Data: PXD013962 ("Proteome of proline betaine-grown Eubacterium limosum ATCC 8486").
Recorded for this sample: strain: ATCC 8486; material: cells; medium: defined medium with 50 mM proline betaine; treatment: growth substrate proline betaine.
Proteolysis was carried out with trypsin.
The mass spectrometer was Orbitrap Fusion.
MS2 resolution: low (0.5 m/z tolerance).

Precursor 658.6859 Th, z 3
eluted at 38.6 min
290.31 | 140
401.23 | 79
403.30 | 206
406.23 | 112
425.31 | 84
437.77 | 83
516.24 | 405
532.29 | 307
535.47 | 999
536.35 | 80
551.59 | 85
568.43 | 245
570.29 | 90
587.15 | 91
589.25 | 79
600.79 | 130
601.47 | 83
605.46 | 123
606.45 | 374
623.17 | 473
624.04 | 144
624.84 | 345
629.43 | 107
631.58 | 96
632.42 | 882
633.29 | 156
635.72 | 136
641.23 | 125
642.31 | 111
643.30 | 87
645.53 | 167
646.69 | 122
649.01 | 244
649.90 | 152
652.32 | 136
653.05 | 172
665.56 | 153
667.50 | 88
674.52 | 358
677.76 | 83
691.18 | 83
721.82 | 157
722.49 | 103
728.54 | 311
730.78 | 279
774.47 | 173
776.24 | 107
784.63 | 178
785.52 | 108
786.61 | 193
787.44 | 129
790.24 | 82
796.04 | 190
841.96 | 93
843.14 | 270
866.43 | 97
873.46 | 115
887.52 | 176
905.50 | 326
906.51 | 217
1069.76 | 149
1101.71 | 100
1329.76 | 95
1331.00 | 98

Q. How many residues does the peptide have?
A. Length: 17 residues.

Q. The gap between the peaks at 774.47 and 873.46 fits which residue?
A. The gap equals 98.99 and corresponds to valine (V), which has a residue mass of 99.07.

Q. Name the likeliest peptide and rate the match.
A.
1. YEIIGDTLPVVELELDR | 99%

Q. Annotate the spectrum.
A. 290.31 y2, 403.30 y3, 532.29 y4, 645.53 y5, 774.47 y6, 873.46 y7, 1069.76 y9, 535.47 y9++, 728.54 y13++, 406.23 b3, 905.50 b8, 1101.71 b10, 551.59 b10++, 600.79 b11++, 1329.76 b12, 665.56 b12++, 786.61 b14++, 843.14 b15++, 887.52 b8-H2O, 653.05 prec-H2O+++, 906.51 b8 isotope

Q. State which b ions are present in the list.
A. b3, b8, b10, b11, b12, b14 and b15.

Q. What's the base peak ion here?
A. The signal at m/z 535.47 is annotated y9++: the last 9 residues (PVVELELDR), charge 2+.

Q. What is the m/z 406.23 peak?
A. The peak at m/z 406.23 comes from b3, that is, the first 3 residues (YEI), charge 1+.